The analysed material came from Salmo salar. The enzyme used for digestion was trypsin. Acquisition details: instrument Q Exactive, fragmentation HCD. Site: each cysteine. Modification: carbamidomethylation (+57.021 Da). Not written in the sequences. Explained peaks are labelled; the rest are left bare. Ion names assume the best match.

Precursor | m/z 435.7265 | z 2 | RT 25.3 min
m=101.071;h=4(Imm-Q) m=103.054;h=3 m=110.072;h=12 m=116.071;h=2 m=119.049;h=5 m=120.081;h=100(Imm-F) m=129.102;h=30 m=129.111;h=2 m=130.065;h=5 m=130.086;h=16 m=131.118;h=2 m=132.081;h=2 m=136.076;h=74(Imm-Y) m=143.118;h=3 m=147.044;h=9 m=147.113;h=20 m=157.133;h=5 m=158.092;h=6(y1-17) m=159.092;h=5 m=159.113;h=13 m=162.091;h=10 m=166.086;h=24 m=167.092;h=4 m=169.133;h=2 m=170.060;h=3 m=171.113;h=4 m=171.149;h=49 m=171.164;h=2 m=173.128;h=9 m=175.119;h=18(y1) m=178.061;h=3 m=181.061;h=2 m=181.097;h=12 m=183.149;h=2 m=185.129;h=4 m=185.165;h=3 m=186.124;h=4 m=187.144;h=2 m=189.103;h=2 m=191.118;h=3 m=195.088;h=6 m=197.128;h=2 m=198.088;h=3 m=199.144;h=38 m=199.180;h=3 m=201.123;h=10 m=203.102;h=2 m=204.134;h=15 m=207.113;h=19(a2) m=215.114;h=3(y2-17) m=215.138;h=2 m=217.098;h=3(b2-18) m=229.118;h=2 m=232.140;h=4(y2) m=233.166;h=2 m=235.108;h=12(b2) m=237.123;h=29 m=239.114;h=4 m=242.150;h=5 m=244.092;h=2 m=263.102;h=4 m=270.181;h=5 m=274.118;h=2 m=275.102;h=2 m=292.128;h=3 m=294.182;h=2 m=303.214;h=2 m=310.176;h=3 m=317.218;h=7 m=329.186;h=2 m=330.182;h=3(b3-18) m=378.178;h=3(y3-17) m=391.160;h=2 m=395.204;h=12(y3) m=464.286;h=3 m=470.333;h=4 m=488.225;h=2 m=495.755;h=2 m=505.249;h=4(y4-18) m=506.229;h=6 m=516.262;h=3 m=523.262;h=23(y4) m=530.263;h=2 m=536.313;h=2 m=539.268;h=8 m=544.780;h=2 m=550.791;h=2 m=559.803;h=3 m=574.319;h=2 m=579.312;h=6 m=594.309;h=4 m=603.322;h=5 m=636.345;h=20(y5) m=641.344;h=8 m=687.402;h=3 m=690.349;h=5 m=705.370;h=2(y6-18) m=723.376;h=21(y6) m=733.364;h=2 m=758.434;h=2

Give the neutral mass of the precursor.
It comes to 869.438 Da, via (m/z − 1.00728) × 2.

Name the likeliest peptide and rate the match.
FSIQYGR
Posterior probability: 99%
Not ruled out: nothing close

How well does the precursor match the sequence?
The m/z should be 435.7271 in theory, so the error is -1.3 ppm.

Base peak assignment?
The ion observed at m/z 120.081 is Imm-F. It represents the immonium ion of phenylalanine.

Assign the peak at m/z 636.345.
Ion: y5. m/z: 636.345. Corresponds to the last 5 residues (IQYGR), charge 1+.